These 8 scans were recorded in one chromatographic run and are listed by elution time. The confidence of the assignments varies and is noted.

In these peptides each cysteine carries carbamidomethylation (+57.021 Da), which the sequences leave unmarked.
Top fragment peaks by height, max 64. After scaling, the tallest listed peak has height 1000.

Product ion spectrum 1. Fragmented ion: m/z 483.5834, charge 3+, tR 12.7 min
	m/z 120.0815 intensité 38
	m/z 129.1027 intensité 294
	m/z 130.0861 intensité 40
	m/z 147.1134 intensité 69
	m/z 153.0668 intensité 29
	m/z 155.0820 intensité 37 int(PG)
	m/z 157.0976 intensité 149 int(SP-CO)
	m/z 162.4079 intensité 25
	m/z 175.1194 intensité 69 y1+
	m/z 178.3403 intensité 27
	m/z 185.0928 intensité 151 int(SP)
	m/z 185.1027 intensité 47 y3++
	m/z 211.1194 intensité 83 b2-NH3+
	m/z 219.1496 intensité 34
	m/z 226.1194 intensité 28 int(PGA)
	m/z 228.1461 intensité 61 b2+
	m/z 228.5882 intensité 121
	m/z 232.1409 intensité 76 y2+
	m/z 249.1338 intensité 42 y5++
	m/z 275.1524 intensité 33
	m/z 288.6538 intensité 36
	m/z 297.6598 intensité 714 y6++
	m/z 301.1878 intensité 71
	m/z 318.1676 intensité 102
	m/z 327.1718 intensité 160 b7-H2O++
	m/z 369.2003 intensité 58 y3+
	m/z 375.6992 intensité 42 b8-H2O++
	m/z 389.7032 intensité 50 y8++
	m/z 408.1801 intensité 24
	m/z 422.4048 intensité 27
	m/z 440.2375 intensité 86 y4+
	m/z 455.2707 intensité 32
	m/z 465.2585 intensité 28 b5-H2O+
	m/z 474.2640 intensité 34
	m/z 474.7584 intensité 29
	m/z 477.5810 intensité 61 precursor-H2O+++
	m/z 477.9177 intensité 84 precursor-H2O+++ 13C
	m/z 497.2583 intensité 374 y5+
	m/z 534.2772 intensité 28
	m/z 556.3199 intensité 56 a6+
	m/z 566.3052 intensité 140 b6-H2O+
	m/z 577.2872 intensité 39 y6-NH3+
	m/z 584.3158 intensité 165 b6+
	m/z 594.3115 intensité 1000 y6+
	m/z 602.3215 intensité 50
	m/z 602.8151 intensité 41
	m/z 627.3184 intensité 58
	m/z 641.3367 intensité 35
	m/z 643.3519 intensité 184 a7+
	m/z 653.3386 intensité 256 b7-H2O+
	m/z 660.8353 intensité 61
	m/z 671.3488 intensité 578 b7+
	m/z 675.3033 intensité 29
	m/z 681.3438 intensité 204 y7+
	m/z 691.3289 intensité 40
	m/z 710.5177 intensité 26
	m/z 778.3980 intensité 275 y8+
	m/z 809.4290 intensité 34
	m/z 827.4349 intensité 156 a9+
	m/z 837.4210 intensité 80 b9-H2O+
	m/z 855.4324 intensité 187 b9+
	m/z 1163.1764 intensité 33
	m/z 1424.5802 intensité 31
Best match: ARPASTSPSPGAHGR (prob. 99%)

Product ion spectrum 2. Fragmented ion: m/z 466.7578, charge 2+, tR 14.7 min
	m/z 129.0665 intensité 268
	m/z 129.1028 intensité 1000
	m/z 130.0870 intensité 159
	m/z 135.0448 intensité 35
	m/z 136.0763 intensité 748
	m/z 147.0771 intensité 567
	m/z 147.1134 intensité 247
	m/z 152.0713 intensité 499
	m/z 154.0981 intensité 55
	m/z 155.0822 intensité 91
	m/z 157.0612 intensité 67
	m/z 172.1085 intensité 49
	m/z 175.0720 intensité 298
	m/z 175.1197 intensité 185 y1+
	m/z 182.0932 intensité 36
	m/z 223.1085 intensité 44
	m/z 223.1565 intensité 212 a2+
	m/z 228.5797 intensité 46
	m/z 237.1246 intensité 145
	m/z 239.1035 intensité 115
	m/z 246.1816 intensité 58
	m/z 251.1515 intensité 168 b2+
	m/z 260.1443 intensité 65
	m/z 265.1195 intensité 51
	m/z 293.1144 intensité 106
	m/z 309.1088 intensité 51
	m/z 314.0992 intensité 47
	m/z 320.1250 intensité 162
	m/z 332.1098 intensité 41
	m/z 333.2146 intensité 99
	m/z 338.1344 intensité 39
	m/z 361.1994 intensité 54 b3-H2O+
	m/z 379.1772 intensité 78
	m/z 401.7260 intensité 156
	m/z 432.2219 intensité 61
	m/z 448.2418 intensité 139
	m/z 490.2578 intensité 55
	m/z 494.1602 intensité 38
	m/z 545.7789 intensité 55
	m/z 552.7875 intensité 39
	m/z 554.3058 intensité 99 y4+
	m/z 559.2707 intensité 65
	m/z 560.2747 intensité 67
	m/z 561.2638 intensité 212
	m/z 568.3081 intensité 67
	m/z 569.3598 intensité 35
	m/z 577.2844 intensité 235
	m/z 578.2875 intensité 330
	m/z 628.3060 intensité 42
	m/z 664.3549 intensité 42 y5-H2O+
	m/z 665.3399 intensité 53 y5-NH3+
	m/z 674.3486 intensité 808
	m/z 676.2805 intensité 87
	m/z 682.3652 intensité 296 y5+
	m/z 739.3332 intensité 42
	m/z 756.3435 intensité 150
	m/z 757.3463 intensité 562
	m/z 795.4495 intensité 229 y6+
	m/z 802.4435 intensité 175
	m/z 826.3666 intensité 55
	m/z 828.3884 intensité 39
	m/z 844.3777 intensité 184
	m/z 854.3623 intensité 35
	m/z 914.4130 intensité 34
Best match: HLQHLER (prob. 85%) or HLQIHER (prob. 5%)
More than one peptide fits the precursor and some of the fragments.
Apparently also in the isolation window: MKLEQER (2+), giving b2+ = 260.1443; y3+ = 432.2219; y4+ = 561.2638; y5+ = 674.3486; y6+ = 802.4435

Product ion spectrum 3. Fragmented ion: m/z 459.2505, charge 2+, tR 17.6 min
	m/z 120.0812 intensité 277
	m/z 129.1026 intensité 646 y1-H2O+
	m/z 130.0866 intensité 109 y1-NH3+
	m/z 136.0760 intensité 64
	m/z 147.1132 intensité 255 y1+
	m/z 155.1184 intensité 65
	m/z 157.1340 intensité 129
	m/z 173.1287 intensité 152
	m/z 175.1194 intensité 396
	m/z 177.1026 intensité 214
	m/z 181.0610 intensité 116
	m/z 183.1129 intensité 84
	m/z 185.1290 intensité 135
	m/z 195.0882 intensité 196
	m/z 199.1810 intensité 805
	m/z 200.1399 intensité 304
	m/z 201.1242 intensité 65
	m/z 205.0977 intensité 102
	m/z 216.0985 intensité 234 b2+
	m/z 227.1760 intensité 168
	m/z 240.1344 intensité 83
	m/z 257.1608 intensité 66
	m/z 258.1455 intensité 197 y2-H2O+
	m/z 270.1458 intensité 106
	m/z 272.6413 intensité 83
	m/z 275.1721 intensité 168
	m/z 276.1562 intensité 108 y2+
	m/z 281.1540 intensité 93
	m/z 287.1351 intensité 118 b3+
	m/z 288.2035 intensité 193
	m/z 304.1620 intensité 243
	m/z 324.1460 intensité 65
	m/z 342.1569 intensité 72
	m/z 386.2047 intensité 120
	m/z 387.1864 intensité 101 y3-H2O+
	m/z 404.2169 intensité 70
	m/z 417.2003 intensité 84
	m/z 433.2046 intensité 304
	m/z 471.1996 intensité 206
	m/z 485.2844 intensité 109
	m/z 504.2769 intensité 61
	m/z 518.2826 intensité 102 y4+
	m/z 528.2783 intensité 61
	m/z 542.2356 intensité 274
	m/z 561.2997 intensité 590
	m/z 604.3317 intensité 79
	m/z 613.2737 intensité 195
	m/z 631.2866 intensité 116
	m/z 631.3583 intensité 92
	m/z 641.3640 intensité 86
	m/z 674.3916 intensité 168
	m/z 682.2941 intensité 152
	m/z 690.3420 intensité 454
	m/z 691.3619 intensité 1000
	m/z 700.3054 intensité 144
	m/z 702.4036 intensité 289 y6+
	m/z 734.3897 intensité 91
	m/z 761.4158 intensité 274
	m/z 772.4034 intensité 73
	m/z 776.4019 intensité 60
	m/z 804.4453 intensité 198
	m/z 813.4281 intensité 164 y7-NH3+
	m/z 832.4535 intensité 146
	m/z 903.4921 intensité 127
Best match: SQALLEEK (prob. 90%)

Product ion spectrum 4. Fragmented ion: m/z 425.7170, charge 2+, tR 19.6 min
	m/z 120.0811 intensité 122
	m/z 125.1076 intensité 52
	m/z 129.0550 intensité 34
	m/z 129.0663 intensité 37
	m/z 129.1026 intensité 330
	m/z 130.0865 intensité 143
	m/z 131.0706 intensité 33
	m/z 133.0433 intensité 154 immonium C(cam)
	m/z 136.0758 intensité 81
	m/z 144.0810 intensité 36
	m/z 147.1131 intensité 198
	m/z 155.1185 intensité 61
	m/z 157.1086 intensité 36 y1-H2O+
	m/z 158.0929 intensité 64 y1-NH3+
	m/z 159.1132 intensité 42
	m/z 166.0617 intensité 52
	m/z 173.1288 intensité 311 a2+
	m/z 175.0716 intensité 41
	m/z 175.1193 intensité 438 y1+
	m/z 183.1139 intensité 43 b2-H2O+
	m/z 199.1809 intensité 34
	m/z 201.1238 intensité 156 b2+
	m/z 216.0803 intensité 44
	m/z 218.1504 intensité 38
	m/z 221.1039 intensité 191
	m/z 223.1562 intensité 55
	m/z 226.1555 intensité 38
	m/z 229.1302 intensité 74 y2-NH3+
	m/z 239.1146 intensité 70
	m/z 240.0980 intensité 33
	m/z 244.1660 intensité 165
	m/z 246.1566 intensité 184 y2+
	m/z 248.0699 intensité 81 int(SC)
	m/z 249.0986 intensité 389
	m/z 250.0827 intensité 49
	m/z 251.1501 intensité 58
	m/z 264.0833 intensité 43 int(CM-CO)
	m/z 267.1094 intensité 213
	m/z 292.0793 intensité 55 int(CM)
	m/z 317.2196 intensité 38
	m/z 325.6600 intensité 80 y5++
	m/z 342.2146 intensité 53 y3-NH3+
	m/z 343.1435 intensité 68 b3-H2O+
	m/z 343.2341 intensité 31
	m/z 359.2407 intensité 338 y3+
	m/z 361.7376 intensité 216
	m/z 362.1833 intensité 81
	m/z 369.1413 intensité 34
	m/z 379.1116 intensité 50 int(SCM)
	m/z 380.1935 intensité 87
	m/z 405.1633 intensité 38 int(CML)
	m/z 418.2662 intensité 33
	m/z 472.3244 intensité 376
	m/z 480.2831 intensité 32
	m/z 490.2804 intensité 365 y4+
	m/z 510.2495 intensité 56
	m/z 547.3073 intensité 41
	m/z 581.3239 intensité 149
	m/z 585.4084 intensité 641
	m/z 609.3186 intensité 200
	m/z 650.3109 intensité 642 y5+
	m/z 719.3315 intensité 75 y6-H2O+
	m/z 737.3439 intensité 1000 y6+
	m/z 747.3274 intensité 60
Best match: LSCMLAR (prob. 99%)

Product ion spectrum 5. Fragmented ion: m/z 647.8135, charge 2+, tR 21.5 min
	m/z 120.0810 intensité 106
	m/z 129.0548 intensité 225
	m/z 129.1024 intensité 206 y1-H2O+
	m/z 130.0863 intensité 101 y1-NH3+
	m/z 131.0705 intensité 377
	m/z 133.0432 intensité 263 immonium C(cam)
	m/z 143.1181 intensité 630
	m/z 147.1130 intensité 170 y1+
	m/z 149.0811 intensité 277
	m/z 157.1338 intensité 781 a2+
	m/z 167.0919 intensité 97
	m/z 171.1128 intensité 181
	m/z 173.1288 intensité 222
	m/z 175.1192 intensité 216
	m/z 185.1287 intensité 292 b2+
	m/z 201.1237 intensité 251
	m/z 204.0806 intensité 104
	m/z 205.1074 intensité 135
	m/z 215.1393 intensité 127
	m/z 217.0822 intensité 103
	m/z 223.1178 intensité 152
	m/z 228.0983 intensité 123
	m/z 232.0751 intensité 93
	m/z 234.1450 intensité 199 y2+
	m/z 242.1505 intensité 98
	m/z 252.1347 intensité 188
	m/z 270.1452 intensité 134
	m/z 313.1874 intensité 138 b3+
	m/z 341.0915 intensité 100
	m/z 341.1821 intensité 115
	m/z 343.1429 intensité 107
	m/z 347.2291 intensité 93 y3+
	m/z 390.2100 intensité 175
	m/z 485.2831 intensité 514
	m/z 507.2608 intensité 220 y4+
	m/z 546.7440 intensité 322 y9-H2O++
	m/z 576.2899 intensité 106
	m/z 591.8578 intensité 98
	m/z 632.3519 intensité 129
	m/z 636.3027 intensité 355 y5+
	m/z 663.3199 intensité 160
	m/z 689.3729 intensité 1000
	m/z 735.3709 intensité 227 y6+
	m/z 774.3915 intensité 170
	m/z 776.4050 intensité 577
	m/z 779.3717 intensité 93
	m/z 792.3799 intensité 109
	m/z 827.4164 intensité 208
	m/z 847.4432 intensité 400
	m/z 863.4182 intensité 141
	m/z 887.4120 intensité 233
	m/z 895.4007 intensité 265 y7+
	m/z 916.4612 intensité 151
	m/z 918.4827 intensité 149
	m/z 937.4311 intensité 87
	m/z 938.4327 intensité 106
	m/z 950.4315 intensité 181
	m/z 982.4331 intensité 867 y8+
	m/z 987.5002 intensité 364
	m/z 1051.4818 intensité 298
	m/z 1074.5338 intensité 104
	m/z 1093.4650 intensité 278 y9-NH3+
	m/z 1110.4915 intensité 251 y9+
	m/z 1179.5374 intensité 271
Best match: ALQSCVECLSK (prob. 90%)

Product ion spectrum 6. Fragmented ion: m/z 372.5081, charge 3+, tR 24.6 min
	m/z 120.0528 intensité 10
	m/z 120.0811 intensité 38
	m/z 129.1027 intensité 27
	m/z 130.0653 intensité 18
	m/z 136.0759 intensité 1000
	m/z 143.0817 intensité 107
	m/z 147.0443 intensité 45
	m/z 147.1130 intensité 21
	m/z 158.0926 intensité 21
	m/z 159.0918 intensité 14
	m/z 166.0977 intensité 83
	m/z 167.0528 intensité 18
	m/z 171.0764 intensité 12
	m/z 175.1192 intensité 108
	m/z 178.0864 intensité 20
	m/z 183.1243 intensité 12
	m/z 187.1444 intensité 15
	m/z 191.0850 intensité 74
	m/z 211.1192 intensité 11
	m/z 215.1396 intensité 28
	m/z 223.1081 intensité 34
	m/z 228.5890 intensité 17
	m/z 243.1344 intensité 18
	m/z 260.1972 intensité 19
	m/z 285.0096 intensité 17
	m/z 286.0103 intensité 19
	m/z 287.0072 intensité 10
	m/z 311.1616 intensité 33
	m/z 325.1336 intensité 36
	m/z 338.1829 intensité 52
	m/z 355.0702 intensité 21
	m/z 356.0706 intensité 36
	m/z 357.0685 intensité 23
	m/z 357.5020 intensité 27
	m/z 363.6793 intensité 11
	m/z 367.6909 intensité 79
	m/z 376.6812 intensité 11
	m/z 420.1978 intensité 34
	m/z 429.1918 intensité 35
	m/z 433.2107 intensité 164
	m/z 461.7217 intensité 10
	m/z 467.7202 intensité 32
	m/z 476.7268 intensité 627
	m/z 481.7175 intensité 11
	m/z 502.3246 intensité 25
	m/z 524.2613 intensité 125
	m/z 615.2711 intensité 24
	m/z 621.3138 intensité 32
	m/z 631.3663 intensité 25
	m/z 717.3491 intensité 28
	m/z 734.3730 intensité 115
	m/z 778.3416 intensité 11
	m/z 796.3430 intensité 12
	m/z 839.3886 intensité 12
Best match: unassigned

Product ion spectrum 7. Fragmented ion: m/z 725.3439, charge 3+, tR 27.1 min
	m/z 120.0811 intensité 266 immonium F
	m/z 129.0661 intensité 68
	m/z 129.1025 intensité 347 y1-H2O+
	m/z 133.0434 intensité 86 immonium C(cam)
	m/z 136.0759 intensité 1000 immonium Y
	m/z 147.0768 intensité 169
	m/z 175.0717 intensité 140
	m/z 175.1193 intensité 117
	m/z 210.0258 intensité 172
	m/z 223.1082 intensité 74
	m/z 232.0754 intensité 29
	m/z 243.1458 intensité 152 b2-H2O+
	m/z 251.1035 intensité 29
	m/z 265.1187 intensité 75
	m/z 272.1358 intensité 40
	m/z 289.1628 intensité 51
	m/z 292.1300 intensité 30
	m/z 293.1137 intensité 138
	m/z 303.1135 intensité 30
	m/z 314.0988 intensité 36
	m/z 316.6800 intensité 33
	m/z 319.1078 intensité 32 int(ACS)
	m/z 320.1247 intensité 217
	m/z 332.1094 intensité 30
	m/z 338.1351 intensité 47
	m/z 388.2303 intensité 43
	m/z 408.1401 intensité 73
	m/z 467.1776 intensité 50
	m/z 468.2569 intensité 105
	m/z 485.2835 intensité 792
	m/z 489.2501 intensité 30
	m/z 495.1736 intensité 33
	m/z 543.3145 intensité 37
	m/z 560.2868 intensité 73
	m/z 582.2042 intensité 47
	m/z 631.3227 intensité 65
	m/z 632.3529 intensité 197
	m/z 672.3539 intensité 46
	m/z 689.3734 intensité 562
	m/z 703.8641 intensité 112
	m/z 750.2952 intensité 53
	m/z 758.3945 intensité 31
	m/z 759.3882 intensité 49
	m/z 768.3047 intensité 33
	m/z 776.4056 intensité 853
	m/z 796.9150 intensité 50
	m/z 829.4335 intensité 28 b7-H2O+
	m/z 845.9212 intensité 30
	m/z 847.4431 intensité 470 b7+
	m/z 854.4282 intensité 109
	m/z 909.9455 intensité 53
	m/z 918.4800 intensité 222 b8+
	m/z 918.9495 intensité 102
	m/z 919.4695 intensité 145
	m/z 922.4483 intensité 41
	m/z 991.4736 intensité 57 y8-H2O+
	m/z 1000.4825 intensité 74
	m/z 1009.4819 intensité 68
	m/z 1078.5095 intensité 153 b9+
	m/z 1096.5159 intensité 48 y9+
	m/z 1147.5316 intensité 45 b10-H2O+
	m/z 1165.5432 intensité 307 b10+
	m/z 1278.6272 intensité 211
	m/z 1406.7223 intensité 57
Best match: FLTDRVDACSDQDNVYKK (prob. 60%) or something else (prob. 40%)

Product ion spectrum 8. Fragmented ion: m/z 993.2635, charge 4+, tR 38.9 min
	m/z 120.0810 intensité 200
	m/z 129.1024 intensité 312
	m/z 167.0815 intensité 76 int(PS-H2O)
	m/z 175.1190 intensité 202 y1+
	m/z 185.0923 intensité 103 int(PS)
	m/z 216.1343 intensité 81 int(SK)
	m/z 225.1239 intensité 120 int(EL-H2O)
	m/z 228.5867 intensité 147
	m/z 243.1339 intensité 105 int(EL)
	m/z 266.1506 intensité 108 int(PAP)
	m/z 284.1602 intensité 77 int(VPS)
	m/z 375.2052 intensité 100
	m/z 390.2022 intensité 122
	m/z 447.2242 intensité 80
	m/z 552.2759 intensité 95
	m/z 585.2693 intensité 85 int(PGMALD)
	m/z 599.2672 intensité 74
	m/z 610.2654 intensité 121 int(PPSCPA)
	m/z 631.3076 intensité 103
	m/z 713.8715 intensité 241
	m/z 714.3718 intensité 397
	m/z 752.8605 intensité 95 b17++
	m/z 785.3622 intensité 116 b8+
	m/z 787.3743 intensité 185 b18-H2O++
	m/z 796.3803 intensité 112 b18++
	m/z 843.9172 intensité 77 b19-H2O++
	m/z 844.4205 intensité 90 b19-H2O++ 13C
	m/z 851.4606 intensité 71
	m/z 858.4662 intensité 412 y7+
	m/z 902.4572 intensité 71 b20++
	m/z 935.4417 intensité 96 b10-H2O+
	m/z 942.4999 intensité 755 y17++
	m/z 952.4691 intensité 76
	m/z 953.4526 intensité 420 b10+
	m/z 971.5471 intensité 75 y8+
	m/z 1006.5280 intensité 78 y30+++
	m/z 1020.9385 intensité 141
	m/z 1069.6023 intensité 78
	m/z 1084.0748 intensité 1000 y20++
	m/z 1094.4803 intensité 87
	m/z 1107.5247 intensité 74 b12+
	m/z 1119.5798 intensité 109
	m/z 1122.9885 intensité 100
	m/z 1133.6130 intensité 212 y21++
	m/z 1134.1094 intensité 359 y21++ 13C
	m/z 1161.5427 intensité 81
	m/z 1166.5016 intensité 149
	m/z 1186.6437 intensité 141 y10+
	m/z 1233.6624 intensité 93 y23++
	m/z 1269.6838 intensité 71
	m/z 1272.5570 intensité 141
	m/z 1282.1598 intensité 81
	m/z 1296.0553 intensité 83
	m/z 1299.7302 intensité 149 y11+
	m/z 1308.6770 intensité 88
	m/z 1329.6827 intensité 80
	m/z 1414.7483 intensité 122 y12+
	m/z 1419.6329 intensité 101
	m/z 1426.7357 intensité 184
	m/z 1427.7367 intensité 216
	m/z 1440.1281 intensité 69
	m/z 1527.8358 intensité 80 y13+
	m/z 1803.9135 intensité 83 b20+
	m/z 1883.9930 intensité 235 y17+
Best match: AGSKPPSCPAPGPTGAASIVPSVPGMALDLSQIPTKELDR (prob. 90%)

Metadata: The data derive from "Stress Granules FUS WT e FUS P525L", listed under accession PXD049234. Sample organism: Homo sapiens. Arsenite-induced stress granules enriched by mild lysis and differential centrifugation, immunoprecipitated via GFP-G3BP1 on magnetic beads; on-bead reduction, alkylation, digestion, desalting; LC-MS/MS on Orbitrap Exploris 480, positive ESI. Conditions of this sample: material: stress granule immunoprecipitate; genotype: FUS wild type; treatment: anti-GFP pull-down (GFP-G3BP1); stress: sodium arsenite 0.5 mM. Digest: trypsin. Mass spectrometer: Orbitrap Exploris 480. Fragmentation method: HCD.